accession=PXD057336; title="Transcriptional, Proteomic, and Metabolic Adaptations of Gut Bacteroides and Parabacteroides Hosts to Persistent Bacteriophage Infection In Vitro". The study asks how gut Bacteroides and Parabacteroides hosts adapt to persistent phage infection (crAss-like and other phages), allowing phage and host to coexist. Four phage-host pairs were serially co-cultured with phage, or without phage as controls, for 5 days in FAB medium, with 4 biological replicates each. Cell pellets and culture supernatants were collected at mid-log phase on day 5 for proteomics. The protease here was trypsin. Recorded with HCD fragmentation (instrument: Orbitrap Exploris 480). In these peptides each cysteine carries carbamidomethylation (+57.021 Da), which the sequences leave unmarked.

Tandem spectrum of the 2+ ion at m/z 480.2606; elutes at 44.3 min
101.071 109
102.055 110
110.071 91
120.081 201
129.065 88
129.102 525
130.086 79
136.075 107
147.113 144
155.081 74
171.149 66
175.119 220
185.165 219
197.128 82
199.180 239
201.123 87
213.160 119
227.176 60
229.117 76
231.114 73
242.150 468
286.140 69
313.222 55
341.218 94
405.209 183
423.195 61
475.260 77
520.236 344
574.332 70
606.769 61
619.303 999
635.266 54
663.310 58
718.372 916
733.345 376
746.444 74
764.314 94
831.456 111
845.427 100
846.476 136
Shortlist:
#1 GAIVVDTER	99%
PTMs: none
Formula: C40H70N12O15
Monoisotopic mass: 958.5084 Da
Bond coverage: 6 of 8
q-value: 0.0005
Observed mass: 958.507 Da
Ions assigned:
101.071 109 a2
102.055 110 imm E
110.071 91 ?
120.081 201 ?
129.065 88 b2
129.102 525 ?
130.086 79 ?
136.075 107 ?
147.113 144 ?
155.081 74 ?
171.149 66 ?
175.119 220 y1
185.165 219 internal IV-CO
197.128 82 ?
199.180 239 ?
201.123 87 ?
213.160 119 internal IV
227.176 60 ?
229.117 76 ?
231.114 73 ?
242.150 468 b3
286.140 69 ?
313.222 55 a4
341.218 94 b4
405.209 183 y3
423.195 61 ?
475.260 77 ?
520.236 344 y4
574.332 70 ?
606.769 61 ?
619.303 999 y5
635.266 54 ?
663.310 58 ?
718.372 916 y6
733.345 376 ?
746.444 74 ?
764.314 94 ?
831.456 111 y7
845.427 100 ?
846.476 136 ?